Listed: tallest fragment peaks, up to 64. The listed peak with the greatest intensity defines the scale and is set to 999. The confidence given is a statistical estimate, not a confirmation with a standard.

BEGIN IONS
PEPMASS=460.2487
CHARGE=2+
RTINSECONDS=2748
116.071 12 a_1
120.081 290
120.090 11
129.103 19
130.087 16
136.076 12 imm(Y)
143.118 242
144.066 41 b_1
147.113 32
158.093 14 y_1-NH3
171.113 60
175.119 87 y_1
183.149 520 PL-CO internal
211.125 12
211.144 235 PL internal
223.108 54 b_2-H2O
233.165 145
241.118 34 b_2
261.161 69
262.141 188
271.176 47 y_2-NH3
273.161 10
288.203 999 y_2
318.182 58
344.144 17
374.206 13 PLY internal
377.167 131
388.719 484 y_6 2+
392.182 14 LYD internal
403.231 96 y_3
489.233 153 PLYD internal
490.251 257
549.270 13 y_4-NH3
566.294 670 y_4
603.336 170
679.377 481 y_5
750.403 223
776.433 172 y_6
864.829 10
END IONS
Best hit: (ac)-TPLYDLR
Confidence in the match: 0.99
PTMs: acetylation on the N-terminus
Formula: C42H66N10O13
Calculated mass: 918.4811 Da
Error: +1.9 ppm
Intensity explained: 68%
Bonds covered: 6 of 6
Protein: Protein MEMO1 (MEMO1, Q9Y316)
Neutral mass: 918.483 Da
Order not fixed by the main ion series: none

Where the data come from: Sample organism: Homo sapiens. Digestion was done with trypsin. Fragment ions were generated by HCD.